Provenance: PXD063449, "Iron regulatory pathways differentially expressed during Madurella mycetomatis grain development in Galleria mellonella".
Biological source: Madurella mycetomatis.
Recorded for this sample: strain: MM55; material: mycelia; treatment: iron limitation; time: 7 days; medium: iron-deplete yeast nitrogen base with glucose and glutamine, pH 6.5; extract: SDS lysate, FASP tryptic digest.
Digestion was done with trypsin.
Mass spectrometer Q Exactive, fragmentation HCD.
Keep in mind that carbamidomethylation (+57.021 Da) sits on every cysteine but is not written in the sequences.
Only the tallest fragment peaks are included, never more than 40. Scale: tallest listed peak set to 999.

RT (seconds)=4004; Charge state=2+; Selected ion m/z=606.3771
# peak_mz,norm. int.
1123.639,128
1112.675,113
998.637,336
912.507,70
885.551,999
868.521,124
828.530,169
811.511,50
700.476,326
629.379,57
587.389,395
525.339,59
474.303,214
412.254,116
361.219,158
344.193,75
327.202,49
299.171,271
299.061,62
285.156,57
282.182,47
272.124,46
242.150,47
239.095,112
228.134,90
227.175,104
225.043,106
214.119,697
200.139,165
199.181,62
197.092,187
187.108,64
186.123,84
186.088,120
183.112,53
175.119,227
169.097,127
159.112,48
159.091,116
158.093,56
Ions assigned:
* 175.119 = y1 +R
* 361.219 = y3 +SV
* 474.303 = y4 +I
* 587.389 = y5 +L
* 700.476 = y6 +I
* 828.530 = y7 +Q
* 885.551 = y8 +G
* 998.637 = y9 +I
* 1112.675 = y10 +N
* 214.119 = b2 +VN
* 327.202 = b3 +I
* 158.093 = y1-NH3
* 344.193 = y3-NH3
* 811.511 = y7-NH3
* 868.521 = y8-NH3
* 197.092 = b2-NH3
* 186.123 = a2
* 159.112 = int. SV-CO
* 169.097 = int. SV-H2O
* 186.088 = int. GQ
* 187.108 = int. SV
* 199.181 = int. IL-CO
* 200.139 = int. NI-CO
* 227.175 = int. IL
* 228.134 = int. NI
* 242.150 = int. QI
* 285.156 = int. NIG
* 299.171 = int. IGQ
* 412.254 = int. IGQI
Leading candidate: VNIGQILISVR [almost certain, 99%]
Molecular formula: C54H98N16O15 | Precursor mass error: -0.1 ppm | Share of listed intensity explained: 87% | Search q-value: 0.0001 | From protein: Uncharacterized protein (MMYC01_205611, A0A175W0T9) | Species: Madurella mycetomatis